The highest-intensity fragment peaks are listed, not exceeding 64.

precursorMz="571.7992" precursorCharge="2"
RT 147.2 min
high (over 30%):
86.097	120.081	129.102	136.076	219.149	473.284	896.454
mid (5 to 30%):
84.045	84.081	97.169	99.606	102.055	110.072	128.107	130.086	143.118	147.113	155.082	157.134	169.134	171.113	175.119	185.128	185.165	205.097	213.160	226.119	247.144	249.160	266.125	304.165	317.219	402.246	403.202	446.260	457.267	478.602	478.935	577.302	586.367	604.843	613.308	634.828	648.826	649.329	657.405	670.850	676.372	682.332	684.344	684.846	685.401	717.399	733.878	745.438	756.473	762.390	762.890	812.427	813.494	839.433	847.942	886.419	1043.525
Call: VFGYVMEGLK - very high, 99%
Molecular formula: C54H83N11O14S
Calculated mass: 1141.5842 Da
Precursor mass error: -0.3 ppm
Intensity explained: 54%
Cleavages seen: 8 of 9
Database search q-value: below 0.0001
Residues the ladder does not order: G8-L9
Fragment matches:
147.11,y1
317.22,y3
446.26,y4
577.30,y5
676.37,y6
839.43,y7
896.45,y8
1043.53,y9
247.14,b2
304.17,b3
129.10,y1-H2O
130.09,y1-NH3
219.15,a2
143.12,int. GL-CO
171.11,int. GL
205.10,int. FG
84.05,imm(E-H2O)
84.08,imm(K-NH3)
86.10,imm(L/I)
102.06,imm(E)
120.08,imm(F)
136.08,imm(Y)

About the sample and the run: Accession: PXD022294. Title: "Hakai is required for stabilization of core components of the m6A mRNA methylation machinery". organism=Drosophila melanogaster. Sample conditions: strain: S2R+; material: cells; genotype: control knockdown (lacZ dsRNA). Proteins were subjected to digestion with trypsin. The instrument was Q Exactive Plus, and the fragmentation method was HCD.